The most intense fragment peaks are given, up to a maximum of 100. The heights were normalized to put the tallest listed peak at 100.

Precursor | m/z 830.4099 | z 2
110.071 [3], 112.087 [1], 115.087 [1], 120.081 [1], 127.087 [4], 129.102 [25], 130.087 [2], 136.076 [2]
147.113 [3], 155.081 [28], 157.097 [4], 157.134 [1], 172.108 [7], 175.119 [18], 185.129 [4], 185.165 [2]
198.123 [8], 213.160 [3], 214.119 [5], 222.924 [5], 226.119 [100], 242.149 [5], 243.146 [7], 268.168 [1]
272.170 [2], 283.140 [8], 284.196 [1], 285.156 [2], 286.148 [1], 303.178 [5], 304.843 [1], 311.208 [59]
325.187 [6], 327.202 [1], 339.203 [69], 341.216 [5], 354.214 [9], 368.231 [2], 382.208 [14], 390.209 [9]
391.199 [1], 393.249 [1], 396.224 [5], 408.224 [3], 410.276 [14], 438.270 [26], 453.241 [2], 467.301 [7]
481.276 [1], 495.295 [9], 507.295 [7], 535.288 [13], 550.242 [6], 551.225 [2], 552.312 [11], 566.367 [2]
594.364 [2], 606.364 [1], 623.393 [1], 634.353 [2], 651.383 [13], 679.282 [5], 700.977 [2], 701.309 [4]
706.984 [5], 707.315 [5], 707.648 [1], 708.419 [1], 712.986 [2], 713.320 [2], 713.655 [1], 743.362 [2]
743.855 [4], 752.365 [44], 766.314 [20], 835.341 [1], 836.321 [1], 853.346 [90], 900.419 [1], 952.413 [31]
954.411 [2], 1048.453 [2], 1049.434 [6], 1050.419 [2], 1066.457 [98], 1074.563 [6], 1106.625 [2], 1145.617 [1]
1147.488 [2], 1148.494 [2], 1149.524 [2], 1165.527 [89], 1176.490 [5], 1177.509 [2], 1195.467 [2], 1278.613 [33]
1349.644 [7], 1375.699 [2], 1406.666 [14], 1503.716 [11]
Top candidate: GVPGAIVNVSSQ(deam)C(cam)SQR (prob. 99%)
Theoretical neutral mass: 1658.8046 Da | Error: +0.4 ppm | Bonds covered: 14 of 15 | Taxon: Homo sapiens
Peaks accounted for:
- y1, 175.119
- y2, 303.178
- y3, 390.209
- y4, 550.242
- y5, 679.282
- y6, 766.314
- y7, 853.346
- y8, 952.413
- y9, 1066.457
- y10, 1165.527
- y11, 1278.613
- y12, 1349.644
- y13, 1406.666
- y14, 1503.716
- y14++, 752.365
- b2, 157.097
- b5, 382.208
- b6, 495.295
- b7, 594.364
- y2-NH3, 286.148
- y7-H2O, 835.341
- y7-NH3, 836.321
- y9-H2O, 1048.453
- y9-NH3, 1049.434
- y10-NH3, 1148.494
- y14-H2O++, 743.362
- y14-NH3++, 743.855
- a2, 129.102
- a5, 354.214
- a6, 467.301
- a7, 566.367
- int. PG-CO, 127.087
- int. PG, 155.081
- int. AI-CO, 157.134
- int. AI, 185.129
- int. IV-CO, 185.165
- int. IV, 213.160
- int. VN, 214.119
- int. PGA, 226.119
- int. GAI, 242.149
- int. AIV, 284.196
- int. VPGA, 325.187
- int. IVN, 327.202
- int. PGAI, 339.203
- int. GAIV, 341.216
- int. PGAIV, 438.270
- int. PGAIVN, 552.312
- immonium R-NH3, 112.087

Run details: Material from Homo sapiens was analysed. Sample conditions: material: liver tissue; method: LC-MS/MS, Q Exactive HF. Proteins were proteolysed with trypsin. Note that fragmentation was by HCD.